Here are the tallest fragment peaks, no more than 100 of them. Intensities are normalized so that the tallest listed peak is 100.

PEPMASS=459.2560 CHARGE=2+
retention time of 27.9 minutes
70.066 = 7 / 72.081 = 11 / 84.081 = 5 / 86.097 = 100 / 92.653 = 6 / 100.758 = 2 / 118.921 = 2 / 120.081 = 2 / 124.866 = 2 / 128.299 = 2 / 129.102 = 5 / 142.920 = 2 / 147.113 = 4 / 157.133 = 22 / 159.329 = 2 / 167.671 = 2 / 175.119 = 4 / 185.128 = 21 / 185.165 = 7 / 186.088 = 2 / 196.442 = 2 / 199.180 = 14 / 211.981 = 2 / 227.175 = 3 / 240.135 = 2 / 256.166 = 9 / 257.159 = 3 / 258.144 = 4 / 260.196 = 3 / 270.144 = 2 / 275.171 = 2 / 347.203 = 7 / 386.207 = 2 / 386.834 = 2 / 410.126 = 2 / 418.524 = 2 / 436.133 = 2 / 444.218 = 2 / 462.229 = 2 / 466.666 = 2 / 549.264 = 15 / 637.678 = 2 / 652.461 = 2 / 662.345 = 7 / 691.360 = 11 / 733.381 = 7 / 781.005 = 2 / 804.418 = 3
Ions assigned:
175.119 y1+
347.203 y3+
462.229 y4+
549.264 y5+
662.345 y6+
733.381 y7+
804.418 y8+
185.128 b2+
256.166 b3+
444.218 y4-H2O+
157.133 a2+
86.097 imm(L/I)
Shortlist:
#1 LAAISDATR, high
Molecular formula: C38H68N12O14
Theoretical neutral mass: 916.4978 Da
Share of listed intensity explained: 61%
Backbone bonds with an ion: 7 of 8
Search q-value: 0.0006
Source protein: Plectin b (LOC115567390, A0A671WSJ2)
Organism: Sparus aurata
Neutral mass: 916.497 Da
Order taken from the database: A7-T8

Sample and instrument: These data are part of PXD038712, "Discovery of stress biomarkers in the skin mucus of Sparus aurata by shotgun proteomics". The sample analysed here came from Sparus aurata. Conditions of this sample: material: skin mucus; treatment: hypoxia. Proteins were cut into peptides with trypsin. Measured on Q Exactive.